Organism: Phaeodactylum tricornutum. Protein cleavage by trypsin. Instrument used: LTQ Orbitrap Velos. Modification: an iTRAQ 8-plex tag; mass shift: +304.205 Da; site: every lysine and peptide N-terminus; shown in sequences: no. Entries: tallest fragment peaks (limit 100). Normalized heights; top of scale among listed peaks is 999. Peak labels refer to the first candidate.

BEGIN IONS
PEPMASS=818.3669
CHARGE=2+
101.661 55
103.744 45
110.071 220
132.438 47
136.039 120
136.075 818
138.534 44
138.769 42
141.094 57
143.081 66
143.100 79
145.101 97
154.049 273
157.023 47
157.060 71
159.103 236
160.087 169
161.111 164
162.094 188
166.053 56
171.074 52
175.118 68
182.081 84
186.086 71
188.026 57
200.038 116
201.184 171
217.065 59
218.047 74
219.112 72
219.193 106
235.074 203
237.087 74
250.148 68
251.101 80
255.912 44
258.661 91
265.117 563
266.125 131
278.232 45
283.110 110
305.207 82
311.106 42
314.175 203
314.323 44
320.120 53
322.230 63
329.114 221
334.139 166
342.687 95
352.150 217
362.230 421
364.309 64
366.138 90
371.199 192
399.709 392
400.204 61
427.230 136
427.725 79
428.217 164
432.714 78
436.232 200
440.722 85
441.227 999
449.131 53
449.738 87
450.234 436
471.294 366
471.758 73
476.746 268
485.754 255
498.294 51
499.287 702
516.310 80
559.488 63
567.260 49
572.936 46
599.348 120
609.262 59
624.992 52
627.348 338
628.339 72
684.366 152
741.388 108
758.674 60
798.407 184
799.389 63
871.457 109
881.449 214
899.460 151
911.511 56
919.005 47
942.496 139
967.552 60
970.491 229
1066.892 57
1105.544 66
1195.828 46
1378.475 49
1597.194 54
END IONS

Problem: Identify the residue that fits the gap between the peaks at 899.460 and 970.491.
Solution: Gap: 71.031 | Match: alanine (A) | Residue mass: 71.037

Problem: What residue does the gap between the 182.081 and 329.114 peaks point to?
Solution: The distance between the peaks is 147.033, which fits the residue mass of methionine (M) with oxidation, 147.035.

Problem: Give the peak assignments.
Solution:
182.081 y1+
329.114 y2+
362.230 b1+
499.287 b2+
627.348 b3+
684.366 b4+
741.388 b5+
798.407 b6+
399.709 b6++
899.460 b7+
450.234 b7++
970.491 b8+
485.754 b8++
265.117 y2-CH4SO+
311.106 y2-H2O+
352.150 y3-CH4SO+
881.449 b7-H2O+
441.227 b7-H2O++
476.746 b8-H2O++
471.294 a2+
599.348 a3+
871.457 a7+
942.496 a8+
186.086 internal-QG
235.074 internal-SM[+15.9949]
251.101 internal-YS
266.125 internal-HQ
110.071 imm H
136.075 imm Y

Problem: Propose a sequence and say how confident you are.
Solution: GHQGGGTAYSSM[+15.9949]Y
Conf.: 99%